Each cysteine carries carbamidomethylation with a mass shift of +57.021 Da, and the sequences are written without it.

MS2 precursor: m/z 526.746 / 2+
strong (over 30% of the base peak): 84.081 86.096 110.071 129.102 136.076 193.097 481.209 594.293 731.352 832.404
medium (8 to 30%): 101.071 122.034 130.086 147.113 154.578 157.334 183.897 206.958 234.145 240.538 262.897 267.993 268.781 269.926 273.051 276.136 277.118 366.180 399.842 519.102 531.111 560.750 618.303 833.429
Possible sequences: no peptide assigned

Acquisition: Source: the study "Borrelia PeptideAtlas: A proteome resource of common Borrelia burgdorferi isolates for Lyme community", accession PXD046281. This sample is of Borreliella burgdorferi origin. Conditions of this sample: run type: fraction series; strain: B31-5A4; extract: total proteome, high pH reversed-phase fractionation; fraction: fraction 14.